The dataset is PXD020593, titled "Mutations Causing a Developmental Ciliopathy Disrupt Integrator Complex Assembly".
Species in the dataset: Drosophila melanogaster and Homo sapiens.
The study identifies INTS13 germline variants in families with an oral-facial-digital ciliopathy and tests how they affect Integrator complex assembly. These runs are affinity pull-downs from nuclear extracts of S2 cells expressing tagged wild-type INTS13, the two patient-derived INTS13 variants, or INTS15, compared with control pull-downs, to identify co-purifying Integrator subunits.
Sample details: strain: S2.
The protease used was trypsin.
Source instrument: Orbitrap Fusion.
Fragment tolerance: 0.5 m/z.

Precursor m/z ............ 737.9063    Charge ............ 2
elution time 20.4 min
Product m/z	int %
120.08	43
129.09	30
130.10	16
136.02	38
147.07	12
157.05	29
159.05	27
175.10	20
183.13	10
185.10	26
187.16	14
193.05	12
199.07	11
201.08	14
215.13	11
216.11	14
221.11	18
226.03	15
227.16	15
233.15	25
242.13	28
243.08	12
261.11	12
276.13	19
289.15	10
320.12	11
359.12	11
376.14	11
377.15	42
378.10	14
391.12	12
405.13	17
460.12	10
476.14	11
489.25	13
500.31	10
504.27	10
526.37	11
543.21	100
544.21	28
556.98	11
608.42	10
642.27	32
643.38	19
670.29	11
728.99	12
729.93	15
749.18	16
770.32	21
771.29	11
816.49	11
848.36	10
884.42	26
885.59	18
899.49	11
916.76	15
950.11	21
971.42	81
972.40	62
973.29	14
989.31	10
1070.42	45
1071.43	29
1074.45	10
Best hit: ALGYVSNQVPAVTR (confidence 99%)
Modified residues: none | Chemical formula: C65H107N19O20 | Calculated mass: 1473.7940 Da | Mass error: +2.8 ppm | Cleavages seen: 10 of 13 | Neutral mass: 1473.798 Da | Order not fixed by the main ion series: A1-L2, P10-V12
Peak identities: 136.02 is imm. Y, 157.05 is a2 or y1-H2O, 175.10 is y1, 185.10 is b2, 242.13 is b3, 276.13 is y2, 377.15 is a4, 405.13 is b4, 476.14 is a5, 504.27 is b5, 543.21 is y5, 544.21 is y5 iso1, 642.27 is y6, 728.99 is prec-H2O++, 770.32 is y7, 771.29 is y7 iso1, 884.42 is y8, 885.59 is y8 iso1, 971.42 is y9, 972.40 is y9 iso1, 1070.42 is y10, 1071.43 is y10 iso1